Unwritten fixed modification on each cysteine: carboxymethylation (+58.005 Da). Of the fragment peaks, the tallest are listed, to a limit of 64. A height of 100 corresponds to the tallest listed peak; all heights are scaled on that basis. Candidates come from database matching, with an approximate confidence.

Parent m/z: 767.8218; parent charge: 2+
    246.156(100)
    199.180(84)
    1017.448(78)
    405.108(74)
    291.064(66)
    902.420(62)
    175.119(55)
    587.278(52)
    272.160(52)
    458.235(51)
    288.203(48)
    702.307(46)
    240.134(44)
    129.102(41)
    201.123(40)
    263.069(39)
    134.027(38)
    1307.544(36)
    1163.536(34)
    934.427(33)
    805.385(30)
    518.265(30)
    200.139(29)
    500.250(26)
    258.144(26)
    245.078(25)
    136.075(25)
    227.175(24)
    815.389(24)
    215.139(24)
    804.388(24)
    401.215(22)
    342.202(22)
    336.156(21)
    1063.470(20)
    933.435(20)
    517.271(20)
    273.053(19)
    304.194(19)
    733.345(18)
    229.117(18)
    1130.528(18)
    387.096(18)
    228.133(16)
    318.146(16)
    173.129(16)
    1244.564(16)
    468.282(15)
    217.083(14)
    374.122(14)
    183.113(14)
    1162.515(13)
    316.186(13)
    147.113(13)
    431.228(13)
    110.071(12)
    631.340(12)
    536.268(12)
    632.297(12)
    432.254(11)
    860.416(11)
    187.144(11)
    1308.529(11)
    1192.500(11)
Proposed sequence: CENLDSLDEPDAR
Chance of being right: 99%
Could also be: none
Formula: C60H95N17O28S
Calculated monoisotopic mass: 1533.6253 Da
Explained intensity: 50%
Cleavages seen: 10 of 12
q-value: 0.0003
Measured neutral mass: 1533.629 Da
Identified fragments: 175.119 (y1); 246.156 (y2); 458.235 (y4); 587.278 (y5); 702.307 (y6); 815.389 (y7); 902.420 (y8); 1017.448 (y9); 1130.528 (y10); 1244.564 (y11); 291.064 (b2); 405.108 (b3); 273.053 (b2-H2O); 387.096 (b3-H2O); 134.027 (a1); 263.069 (a2); 173.129 (internal SL-CO); 183.113 (internal SL-H2O); 200.139 (internal NL-CO); 201.123 (internal SL); 217.083 (internal DE-CO); 228.133 (internal NL); 229.117 (internal LD); 245.078 (internal DE)

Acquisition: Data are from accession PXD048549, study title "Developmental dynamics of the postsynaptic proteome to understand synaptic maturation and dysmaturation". Species in the dataset: Callithrix jacchus and Mus musculus. Protein cleavage by trypsin. Note that the data were acquired on Q Exactive HF-X with HCD fragmentation.